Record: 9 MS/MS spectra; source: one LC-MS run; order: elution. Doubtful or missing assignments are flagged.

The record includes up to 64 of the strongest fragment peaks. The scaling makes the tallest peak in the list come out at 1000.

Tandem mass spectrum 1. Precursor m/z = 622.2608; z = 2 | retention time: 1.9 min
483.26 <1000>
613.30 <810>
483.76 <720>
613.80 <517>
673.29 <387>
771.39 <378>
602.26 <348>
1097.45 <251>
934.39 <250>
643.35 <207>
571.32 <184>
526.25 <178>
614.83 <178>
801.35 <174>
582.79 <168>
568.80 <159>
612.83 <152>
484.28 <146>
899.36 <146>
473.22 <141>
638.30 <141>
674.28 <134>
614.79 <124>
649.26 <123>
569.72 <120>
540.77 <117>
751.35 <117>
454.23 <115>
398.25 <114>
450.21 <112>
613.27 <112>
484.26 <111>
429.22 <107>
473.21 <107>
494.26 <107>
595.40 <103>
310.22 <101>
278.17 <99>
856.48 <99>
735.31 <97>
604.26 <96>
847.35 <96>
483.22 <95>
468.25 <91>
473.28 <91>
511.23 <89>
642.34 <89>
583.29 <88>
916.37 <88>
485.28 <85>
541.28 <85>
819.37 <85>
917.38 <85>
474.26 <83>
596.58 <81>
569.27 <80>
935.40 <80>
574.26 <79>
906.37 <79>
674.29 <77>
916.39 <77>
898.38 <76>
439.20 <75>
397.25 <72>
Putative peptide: YDH[Carbamidomethyl]EASSSYK (likely)
Measured neutral mass: 1242.507 Da
Annotated peaks: {"310.22": "y2", "397.25": "y3", "473.22": "b3", "483.26": "y8++", "484.28": "y4", "571.32": "y5", "574.26": "a4", "602.26": "b4", "613.30": "precursor-H2O++", "642.34": "y6", "673.29": "b5", "674.28": "b5 M+1", "771.39": "y7", "819.37": "a7", "847.35": "b7", "906.37": "a8", "916.37": "b8-H2O", "934.39": "b8", "935.40": "b8 M+1", "1097.45": "b9"}

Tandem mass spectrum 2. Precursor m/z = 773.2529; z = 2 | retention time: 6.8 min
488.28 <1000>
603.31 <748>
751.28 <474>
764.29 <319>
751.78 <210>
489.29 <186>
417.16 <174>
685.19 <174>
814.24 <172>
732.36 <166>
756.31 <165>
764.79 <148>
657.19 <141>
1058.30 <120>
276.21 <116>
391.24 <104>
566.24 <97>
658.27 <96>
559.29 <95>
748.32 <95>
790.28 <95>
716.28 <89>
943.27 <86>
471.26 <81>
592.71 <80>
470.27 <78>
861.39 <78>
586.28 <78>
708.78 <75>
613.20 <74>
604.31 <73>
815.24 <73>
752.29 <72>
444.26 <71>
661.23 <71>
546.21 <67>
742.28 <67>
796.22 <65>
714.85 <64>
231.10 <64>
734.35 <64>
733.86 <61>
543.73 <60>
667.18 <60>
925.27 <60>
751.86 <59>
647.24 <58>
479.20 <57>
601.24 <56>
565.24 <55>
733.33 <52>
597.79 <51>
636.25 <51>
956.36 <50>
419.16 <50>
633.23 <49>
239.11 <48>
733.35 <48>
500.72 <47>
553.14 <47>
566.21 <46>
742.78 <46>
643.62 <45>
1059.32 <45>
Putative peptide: DDADEDEEDPDTR plus an aluminium ion in place of three protons (+23.958 Da), site not determined (probable)
Protein: V-type proton ATPase subunit B (VMA2, P16140)
Location: 490-502
Measured neutral mass: 1544.491 Da
Annotated peaks: {"231.10": "b2", "276.21": "y2", "391.24": "y3", "417.16": "b4", "470.27": "y4-H2O", "471.26": "y4-NH3", "488.28": "y4", "489.29": "y4 M+1", "500.72": "y8++", "546.21": "b5", "565.24": "y9++", "586.28": "y5-NH3", "603.31": "y5", "604.31": "y5 M+1", "657.19": "a6", "667.18": "b6-H2O", "685.19": "b6", "732.36": "y6", "733.33": "y6 M+1", "764.29": "precursor-H2O++", "796.22": "b7-H2O", "814.24": "b7", "815.24": "b7 M+1", "861.39": "y7", "925.27": "b8-H2O", "943.27": "b8", "1058.30": "b9", "1059.32": "b9 M+1"}

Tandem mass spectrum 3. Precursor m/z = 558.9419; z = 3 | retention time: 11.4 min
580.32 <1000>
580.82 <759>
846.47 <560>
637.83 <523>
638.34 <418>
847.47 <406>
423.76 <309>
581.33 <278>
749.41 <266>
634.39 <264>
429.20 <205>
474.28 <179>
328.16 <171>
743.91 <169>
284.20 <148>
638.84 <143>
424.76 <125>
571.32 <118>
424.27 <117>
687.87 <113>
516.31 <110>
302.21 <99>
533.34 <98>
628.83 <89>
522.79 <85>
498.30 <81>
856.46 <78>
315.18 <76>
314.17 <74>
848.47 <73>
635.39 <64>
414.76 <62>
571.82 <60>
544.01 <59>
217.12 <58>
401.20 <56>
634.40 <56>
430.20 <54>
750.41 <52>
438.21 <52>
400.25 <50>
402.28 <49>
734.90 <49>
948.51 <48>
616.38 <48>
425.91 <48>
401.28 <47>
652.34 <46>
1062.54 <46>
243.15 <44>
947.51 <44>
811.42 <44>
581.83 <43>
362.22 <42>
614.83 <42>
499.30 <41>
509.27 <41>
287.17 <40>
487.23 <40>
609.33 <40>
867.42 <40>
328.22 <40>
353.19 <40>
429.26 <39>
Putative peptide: TSLVDPDTPDTAK[Carboxymethyl]TR (likely)
Measured neutral mass: 1673.804 Da
Annotated peaks: {"284.20": "b3-H2O", "302.21": "b3", "401.20": "b4", "423.76": "y7++", "474.28": "y8++", "498.30": "b5-H2O", "516.31": "b5", "522.79": "y9-H2O++", "533.34": "y4", "571.32": "y10-H2O++", "580.32": "y10++", "616.38": "y5-H2O", "628.83": "y11-H2O++", "634.39": "y5", "637.83": "y11++", "743.91": "y13++", "749.41": "y6", "750.41": "y6 M+1", "811.42": "b8-H2O", "846.47": "y7", "947.51": "y8", "1062.54": "y9"}

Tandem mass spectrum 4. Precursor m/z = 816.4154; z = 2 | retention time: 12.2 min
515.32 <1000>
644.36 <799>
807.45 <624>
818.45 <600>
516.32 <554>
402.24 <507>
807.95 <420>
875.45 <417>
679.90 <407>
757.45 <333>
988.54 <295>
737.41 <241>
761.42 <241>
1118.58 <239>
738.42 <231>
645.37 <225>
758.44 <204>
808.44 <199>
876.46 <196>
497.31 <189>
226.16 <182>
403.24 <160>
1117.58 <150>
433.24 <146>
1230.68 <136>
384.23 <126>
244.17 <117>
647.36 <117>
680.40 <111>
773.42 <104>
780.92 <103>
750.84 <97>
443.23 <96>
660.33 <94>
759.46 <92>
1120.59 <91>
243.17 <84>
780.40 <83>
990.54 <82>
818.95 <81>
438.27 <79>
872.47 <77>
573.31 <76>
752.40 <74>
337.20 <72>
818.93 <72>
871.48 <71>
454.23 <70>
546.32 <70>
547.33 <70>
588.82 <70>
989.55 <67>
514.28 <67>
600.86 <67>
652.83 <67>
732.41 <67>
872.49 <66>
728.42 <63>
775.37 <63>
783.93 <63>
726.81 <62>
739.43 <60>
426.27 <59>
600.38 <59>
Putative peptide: ASDKIEINNTLEER (confident)
Matched intensity: 60%
Protein: V-type proton ATPase subunit E (VMA4, P22203)
Location: 193-206
Measured neutral mass: 1630.816 Da
Annotated peaks: {"384.23": "b4-H2O", "402.24": "b4", "403.24": "b4 M+1", "433.24": "y3", "438.27": "y7++", "497.31": "b5-H2O", "515.32": "b5", "546.32": "y4", "600.38": "b11++", "644.36": "b6", "645.37": "b6 M+1", "647.36": "y5", "679.90": "y11++", "728.42": "y12-H2O++", "737.41": "y12++", "757.45": "b7", "758.44": "b7 M+1", "761.42": "y6", "780.92": "y13++", "807.45": "precursor-H2O++", "871.48": "b8", "875.45": "y7", "876.46": "y7 M+1", "988.54": "y8", "989.55": "y8 M+1", "1117.58": "y9", "1230.68": "y10"}

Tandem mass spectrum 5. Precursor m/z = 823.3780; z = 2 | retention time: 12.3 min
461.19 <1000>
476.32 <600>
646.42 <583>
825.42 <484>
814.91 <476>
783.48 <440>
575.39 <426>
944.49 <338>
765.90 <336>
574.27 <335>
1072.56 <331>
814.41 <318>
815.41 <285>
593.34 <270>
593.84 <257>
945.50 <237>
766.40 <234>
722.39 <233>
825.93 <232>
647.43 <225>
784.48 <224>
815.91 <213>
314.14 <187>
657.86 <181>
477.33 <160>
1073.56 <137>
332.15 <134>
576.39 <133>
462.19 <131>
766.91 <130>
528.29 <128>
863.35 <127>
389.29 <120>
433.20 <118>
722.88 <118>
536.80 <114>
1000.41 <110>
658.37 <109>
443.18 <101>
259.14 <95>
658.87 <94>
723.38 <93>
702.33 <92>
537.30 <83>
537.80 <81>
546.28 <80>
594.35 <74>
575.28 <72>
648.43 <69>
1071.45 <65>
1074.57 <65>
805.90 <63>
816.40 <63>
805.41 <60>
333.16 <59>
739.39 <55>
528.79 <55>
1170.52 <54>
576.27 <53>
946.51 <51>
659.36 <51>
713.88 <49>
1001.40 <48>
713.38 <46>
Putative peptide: DSEEIQ[Deamidated]C[Carbamidomethyl]HAVSTLR (likely)
Measured neutral mass: 1644.741 Da
Annotated peaks: {"314.14": "b3-H2O", "332.15": "b3", "389.29": "y3", "433.20": "a4", "443.18": "b4-H2O", "461.19": "b4", "462.19": "b4 M+1", "476.32": "y4", "477.33": "y4 M+1", "536.80": "y9++", "546.28": "a5", "574.27": "b5", "575.39": "y5", "576.27": "y5 M+1", "593.34": "y10++", "646.42": "y6", "647.43": "y6 M+1", "657.86": "y11++", "713.38": "y12-H2O++", "722.39": "y12++", "765.90": "y13++", "783.48": "y7", "784.48": "y7 M+1", "814.41": "precursor-H2O++", "863.35": "b7", "1000.41": "b8", "1001.40": "b8 M+1", "1071.45": "b9", "1072.56": "y9", "1073.56": "y9 M+1", "1170.52": "b10"}

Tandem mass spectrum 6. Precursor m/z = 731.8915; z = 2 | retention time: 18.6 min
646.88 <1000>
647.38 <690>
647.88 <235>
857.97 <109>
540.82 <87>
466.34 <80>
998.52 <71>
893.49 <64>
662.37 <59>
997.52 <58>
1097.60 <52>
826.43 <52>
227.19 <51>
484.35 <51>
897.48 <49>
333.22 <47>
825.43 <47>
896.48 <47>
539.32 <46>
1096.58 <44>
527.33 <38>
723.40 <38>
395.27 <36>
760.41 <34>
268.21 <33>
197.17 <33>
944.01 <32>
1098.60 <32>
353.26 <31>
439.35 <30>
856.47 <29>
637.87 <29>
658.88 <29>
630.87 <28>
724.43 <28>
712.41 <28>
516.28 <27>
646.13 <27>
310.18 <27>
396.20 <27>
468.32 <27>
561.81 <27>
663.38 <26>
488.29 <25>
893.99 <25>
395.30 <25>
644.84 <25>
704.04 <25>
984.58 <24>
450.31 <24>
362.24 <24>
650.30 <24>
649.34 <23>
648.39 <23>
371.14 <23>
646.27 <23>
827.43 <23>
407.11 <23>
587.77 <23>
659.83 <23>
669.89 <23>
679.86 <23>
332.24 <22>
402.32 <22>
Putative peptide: GIPVVTAYDTLGEK (confident)
Matched intensity: 36%
Protein: Long-chain-fatty-acid--CoA ligase 1 (FAA1, P30624)
Location: 150-163
Measured neutral mass: 1461.768 Da
Annotated peaks: {"268.21": "b3", "333.22": "y3", "466.34": "b5", "539.32": "a6", "646.88": "y12++", "662.37": "y6", "663.38": "y6 M+1", "825.43": "y7", "896.48": "y8", "997.52": "y9", "1096.58": "y10"}

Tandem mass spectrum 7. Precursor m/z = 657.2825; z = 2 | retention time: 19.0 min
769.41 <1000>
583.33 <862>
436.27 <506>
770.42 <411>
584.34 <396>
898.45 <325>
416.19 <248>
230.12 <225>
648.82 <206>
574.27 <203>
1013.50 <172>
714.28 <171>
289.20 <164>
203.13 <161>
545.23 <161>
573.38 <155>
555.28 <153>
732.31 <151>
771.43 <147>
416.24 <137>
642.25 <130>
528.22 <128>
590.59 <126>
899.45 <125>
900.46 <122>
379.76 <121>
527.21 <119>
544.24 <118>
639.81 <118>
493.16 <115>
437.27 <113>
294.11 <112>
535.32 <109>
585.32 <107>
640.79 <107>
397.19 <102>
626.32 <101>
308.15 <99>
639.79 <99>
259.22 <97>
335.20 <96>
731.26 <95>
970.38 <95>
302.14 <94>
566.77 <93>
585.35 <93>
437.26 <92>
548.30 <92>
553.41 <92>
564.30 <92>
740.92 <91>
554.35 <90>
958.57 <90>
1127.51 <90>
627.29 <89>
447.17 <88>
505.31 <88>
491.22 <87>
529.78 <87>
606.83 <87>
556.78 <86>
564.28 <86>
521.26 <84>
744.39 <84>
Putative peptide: DANN[Deamidated]EWFFNR (possible); else DAN[Deamidated]NEWFFNR (unlikely)
The site of the modification is ambiguous.
Protein: Dolichyl-phosphate-mannose--protein mannosyltransferase 2 (PMT2, P31382)
Location: 384-393
Measured neutral mass: 1312.550 Da
Annotated peaks (first sequence): {"289.20": "y2", "416.19": "b4", "436.27": "y3", "437.26": "y3 M+1", "527.21": "b5-H2O", "528.22": "b5-NH3", "545.23": "b5", "564.30": "y8++", "583.33": "y4", "584.34": "y4 M+1", "714.28": "b6-NH3", "731.26": "b6", "769.41": "y5", "770.42": "y5 M+1", "898.45": "y6", "899.45": "y6 M+1", "1013.50": "y7", "1127.51": "y8"}

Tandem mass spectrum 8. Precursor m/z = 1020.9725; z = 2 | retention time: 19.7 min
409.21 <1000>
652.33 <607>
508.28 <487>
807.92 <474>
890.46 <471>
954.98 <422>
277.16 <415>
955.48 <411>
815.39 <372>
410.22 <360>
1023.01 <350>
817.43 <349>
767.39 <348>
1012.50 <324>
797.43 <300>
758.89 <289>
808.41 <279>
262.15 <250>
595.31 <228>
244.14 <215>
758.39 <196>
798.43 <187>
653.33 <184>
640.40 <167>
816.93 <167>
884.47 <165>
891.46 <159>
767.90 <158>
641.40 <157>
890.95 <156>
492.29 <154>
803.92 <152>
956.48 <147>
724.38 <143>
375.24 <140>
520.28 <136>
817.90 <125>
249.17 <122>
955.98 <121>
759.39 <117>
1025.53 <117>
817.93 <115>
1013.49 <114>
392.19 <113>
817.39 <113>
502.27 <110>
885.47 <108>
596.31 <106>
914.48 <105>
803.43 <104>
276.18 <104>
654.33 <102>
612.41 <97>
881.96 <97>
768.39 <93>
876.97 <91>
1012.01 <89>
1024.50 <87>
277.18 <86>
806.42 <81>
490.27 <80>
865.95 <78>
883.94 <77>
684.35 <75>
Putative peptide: FQVGDHISGGDIYGSVFEN (probable)
Matched intensity: 49%
Protein: V-type proton ATPase catalytic subunit A (VMA1, P17255)
Location: 147-165
Measured neutral mass: 2039.930 Da
Annotated peaks: {"244.14": "y2-H2O", "262.15": "y2", "276.18": "b2", "375.24": "b3", "392.19": "y3-NH3", "409.21": "y3", "410.22": "y3 M+1", "490.27": "y4-H2O", "508.28": "y4", "595.31": "y5", "596.31": "y5 M+1", "652.33": "y6", "653.33": "y6 M+1", "684.35": "b6", "767.39": "b15++", "797.43": "b7", "798.43": "b7 M+1", "815.39": "y7", "884.47": "b8", "885.47": "b8 M+1", "890.46": "b17++", "954.98": "b18++", "1012.01": "precursor-H2O++", "1025.53": "y9-H2O"}

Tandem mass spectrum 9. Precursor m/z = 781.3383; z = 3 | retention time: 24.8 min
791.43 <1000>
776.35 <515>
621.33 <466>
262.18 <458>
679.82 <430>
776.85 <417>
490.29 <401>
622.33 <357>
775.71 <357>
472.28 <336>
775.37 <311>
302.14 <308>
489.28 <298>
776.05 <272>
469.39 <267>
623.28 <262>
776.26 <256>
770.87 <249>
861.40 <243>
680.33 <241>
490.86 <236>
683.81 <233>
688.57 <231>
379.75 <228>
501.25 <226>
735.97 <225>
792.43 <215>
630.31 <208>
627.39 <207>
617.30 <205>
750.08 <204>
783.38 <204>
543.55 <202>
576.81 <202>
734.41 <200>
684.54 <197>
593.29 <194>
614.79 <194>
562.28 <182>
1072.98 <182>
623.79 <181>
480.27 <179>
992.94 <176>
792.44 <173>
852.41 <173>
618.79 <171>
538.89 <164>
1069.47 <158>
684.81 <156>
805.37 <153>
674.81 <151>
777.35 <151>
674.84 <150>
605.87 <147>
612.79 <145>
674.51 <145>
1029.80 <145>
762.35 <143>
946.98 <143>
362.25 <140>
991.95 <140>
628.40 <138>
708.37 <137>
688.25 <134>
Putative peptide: YGDDGIYSIIDEGEGIMEVDK with an aluminium ion in place of three protons (+23.958 Da) (unlocalised) (probable)
Protein: Carboxypeptidase S (CPS1, P27614)
Location: 258-278
Measured neutral mass: 2340.993 Da
Annotated peaks: {"262.18": "y2", "472.28": "y4-H2O", "490.29": "y4", "501.25": "y9++", "593.29": "a6", "621.33": "y5 or b6", "679.82": "y12++", "734.41": "y6", "775.71": "precursor-H2O+++", "776.35": "b14++", "791.43": "y7", "792.43": "y7 M+1", "852.41": "b16-H2O++ or y15-H2O++", "861.40": "y15++ or b16++"}

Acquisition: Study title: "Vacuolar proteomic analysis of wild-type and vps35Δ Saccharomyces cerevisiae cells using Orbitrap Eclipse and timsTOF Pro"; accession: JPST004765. The analysed material came from Saccharomyces cerevisiae. Conditions of this sample: strain: BY4741; material: isolated vacuoles; genotype: vps35 deletion; time: stationary phase. For digestion, trypsin was used. The fragment scans are low resolution (about ±0.5 m/z).